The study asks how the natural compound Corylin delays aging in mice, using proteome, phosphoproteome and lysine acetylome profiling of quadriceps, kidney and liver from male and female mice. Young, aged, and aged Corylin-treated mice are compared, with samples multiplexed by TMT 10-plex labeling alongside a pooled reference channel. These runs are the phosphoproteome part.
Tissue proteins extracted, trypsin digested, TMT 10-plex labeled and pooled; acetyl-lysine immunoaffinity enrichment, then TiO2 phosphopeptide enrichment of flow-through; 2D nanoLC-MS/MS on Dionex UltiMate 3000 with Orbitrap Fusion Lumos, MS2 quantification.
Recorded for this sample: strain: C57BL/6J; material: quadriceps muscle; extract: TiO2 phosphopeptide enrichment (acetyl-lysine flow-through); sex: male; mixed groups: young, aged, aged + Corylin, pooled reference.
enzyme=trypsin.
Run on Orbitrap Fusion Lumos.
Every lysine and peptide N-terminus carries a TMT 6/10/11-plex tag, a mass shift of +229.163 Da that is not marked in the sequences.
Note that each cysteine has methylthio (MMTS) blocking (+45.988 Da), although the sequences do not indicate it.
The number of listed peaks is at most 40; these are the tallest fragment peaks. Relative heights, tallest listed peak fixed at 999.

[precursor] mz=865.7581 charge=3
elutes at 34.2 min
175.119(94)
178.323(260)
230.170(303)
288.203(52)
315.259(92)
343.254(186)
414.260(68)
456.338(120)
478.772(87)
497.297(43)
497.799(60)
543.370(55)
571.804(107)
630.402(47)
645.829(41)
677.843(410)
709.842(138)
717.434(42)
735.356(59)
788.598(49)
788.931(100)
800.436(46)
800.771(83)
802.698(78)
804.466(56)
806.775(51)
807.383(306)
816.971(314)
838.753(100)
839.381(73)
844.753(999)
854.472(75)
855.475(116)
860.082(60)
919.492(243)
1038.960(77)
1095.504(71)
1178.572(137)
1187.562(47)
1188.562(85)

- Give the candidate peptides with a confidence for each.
  IISSSSDGSNM(+15.99)EGESSYSKR
Est. probability: 0.99

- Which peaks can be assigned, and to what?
  175.119 = y1, 230.170 = intact tag, 315.259 = a1, 343.254 = b1, 456.338 = b2, 478.772 = y6++, 543.370 = b3, 571.804 = y8++, 630.402 = b4, 677.843 = y10-CH4SO++, 709.842 = y10++, 717.434 = b5, 804.466 = b6, 860.082 = parent-NH3+++, 919.492 = b7

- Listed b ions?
  b1, b2, b3, b4, b5, b6 and b7.

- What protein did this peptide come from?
  Seminal vesicle secretory protein 4 (Svs4, P18419), residues 83 to 102.

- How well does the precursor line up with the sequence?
  We calculate m/z 865.7585, so the error is -0.4 ppm.